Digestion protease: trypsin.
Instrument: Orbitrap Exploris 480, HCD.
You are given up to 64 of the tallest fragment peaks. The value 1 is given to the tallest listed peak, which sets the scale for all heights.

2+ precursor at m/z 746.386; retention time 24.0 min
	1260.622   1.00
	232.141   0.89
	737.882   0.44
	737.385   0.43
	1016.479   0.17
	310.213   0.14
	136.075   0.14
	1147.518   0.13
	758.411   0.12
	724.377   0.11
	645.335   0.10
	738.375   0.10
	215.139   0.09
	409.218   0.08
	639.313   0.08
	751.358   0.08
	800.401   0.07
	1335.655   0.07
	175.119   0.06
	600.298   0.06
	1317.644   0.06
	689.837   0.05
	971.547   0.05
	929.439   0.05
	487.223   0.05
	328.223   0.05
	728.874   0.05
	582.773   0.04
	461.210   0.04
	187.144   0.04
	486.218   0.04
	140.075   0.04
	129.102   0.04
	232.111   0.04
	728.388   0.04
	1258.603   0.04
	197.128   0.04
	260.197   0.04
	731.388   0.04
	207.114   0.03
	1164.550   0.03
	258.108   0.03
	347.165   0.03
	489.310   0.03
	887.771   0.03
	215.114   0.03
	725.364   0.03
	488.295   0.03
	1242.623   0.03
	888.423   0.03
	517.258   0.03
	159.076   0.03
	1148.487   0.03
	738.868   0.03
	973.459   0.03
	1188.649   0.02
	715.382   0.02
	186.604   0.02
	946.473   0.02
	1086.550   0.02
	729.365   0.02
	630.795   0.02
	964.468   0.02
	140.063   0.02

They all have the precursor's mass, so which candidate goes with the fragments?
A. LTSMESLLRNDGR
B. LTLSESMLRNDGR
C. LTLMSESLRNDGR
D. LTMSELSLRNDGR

Choose C, LTLMSESLRNDGR. b and y ions with a match: 9 for A, 12 for B, 15 for C and 10 for D.

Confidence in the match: 0.99
Fragment assignments: 175.119 = y1, 187.144 = a2, 197.128 = b2-H2O, 215.114 = y2-NH3, 215.139 = b2, 232.141 = y2, 310.213 = b3-H2O, 328.223 = b3, 347.165 = y3, 409.218 = y7 2+, 461.210 = y4, 517.258 = y9 2+, 582.773 = y10 2+, 630.795 = y11-NH3 2+, 639.313 = y11 2+, 689.837 = y12 2+, 737.385 = parent-H2O 2+, 737.882 = parent-H2O 2+ 13C, 800.401 = y7-NH3, 929.439 = y8-NH3, 946.473 = y8, 1016.479 = y9-NH3, 1147.518 = y10-NH3, 1164.550 = y10, 1242.623 = b11-H2O, 1260.622 = b11, 1317.644 = b12
Probable co-eluting peptide: YAGDDNVLGEANVR (2+), giving 645.335 = y6, 758.411 = y7, 1086.550 = y10, 1258.603 = y12